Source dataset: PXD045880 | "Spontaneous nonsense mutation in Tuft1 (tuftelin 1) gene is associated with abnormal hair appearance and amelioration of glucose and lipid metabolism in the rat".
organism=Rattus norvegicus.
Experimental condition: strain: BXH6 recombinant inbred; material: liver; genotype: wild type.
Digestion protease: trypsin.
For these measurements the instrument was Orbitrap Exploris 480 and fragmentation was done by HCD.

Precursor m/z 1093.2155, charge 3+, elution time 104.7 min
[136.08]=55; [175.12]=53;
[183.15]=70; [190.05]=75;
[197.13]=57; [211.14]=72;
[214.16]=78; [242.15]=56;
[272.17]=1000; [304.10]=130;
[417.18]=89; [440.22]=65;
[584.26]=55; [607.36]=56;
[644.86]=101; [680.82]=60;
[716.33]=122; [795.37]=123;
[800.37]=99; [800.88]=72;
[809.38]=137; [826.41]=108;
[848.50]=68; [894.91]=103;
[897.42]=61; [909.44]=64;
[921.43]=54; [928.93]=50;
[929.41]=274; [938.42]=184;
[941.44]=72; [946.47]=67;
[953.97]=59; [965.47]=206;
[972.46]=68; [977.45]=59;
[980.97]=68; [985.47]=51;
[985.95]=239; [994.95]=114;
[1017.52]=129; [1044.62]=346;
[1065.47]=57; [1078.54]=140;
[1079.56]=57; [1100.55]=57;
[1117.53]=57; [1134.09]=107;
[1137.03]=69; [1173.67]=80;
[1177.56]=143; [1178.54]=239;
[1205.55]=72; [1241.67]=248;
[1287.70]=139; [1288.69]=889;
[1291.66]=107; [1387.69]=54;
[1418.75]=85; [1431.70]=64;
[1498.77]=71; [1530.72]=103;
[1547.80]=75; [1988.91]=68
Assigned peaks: [(175.12, "y1"), (440.22, "internal NEPV"), (607.36, "y5"), (716.33, "b13^2"), (800.88, "b15-NH3^2"), (809.38, "b15^2"), (848.50, "y7"), (1044.62, "y9"), (1173.67, "y10"), (1287.70, "y11"), (1418.75, "y12"), (1530.72, "b14"), (1547.80, "y13")]
What it could be:
#1 LSQTSNVDKEEEAVSIEMNEPVQLTFALR, probability 90%
PTMs: none
Elemental formula: C140H229N37O51S
Explained intensity: 17%
Backbone bonds with an ion: 11 of 28
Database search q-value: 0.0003
Precursor neutral mass: 3276.625 Da